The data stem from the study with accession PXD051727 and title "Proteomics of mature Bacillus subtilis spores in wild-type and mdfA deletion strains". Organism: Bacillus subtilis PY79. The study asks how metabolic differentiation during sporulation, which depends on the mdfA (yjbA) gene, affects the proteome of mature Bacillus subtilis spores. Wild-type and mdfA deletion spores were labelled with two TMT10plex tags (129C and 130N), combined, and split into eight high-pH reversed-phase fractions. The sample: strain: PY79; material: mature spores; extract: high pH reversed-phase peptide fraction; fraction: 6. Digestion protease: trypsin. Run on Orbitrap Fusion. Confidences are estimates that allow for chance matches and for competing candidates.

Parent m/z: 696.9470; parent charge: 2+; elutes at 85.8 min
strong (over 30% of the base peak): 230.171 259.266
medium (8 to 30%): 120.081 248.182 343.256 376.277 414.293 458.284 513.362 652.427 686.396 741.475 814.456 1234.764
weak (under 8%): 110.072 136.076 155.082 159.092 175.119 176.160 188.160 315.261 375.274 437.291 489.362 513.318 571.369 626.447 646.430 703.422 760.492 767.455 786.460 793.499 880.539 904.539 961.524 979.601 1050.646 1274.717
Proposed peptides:
#1 (tmt)-LAVLN(deam)YLK(tmt) | confident
Modifications: a TMT 6/10/11-plex tag on the N-terminus, deamidation on N5 and a TMT 6/10/11-plex tag on K8
Mass error: +0.0 ppm
Explained intensity: 37%
Source protein: L-cystine-binding protein TcyA (tcyA, P42199)
Observed mass: 1391.879 Da
Stretches of unproven order: none
Fragment assignments: 376.277 (y1) | 489.362 (y2) | 652.427 (y3) | 767.455 (y4) | 880.539 (y5) | 979.601 (y6) | 1050.646 (y7) | 343.256 (b1) | 414.293 (b2) | 513.362 (b3) | 626.447 (b4) | 741.475 (b5) | 904.539 (b6) | 315.261 (a1) | 136.076 (Imm-Y) | 230.171 (tag ion)